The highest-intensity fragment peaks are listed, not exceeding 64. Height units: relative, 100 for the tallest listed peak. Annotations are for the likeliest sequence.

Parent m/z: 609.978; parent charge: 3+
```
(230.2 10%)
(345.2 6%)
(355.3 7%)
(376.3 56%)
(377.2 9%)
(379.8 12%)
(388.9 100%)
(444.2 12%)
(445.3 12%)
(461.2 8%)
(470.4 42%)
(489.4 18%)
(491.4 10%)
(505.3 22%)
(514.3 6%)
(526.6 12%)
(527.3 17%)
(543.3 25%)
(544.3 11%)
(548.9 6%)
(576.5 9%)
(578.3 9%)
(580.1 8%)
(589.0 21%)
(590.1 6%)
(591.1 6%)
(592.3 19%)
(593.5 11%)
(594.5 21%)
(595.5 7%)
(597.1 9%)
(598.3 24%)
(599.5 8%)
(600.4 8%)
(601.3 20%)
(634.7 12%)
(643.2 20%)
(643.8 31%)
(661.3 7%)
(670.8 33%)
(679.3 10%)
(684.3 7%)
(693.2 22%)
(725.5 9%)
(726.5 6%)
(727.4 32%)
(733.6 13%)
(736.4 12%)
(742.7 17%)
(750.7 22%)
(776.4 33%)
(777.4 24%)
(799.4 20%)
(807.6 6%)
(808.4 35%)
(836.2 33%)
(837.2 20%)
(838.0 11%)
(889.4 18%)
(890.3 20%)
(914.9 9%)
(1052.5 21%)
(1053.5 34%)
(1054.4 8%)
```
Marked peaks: 345.2 b3 | 376.3 y1 | 377.2 y1 isotope | 388.9 y5^2+ | 444.2 b4 | 445.3 b8^2+ | 470.4 y6^2+ | 505.3 y2 | 543.3 b5 | 544.3 b5 isotope | 592.3 y3 | 643.2 y9^2+ | 661.3 y4-18 | 679.3 y4 | 693.2 y10^2+ | 733.6 y11-18^2+ | 742.7 y11^2+ | 776.4 y5 | 889.4 b8 | 1052.5 b9
Candidates:
  NVMVVSC(cam)VYPSSEK(tmt) | very high, 99%
Mods: carbamidomethylation on C7 and a TMT 6/10/11-plex tag on K14 | Explained intensity: 42% | Species: Homo sapiens | Order taken from the database: N1-M3, S6-V8

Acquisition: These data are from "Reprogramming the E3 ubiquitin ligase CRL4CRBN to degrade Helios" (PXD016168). The sample was obtained from Homo sapiens. Conditions of this sample: run type: fraction series; strain: Jurkat; material: cells; health: T-cell acute lymphoblastic leukemia cell line; time: 4 hours; tmt channels: vehicle (DMSO) x3, ALV1 1 µM, ALV2 1 µM; fraction: 6. Proteins were proteolysed with trypsin. Which instrument and fragmentation? Orbitrap Fusion Lumos and CID. Fragment masses are of low resolution, good to about 0.5 m/z.